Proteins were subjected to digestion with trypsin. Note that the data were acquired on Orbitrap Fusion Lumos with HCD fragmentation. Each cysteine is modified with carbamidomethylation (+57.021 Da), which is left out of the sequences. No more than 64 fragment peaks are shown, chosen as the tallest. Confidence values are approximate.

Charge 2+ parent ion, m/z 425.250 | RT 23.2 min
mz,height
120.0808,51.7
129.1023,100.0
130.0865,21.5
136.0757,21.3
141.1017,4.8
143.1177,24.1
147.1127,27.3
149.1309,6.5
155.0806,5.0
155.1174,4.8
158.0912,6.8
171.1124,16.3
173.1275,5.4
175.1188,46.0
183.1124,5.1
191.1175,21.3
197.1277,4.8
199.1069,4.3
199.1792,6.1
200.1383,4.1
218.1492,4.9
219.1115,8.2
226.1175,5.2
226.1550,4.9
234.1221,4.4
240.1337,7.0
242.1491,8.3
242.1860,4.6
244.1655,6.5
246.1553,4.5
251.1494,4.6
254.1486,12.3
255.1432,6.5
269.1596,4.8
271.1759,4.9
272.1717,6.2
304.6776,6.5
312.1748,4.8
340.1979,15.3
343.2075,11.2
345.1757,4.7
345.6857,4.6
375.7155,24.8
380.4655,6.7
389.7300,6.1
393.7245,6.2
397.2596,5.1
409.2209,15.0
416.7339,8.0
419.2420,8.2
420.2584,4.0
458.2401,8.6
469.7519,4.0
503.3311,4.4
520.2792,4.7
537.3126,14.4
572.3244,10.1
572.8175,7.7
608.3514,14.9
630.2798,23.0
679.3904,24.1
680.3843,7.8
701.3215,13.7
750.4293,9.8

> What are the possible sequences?
#1 VAAAKYAR | 0.99

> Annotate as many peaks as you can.
136.08	immonium Y
143.12	a2+
158.09	y1-NH3+
171.11	b2+
175.12	y1+
242.15	b3+
246.16	y2+
269.16	y4++
271.18	internal AAK
304.68	y5++
340.20	y6++
375.72	y7++
409.22	y3+
416.73	precursor-NH3++
520.28	y4-NH3+
537.31	y4+
608.35	y5+
679.39	y6+
750.43	y7+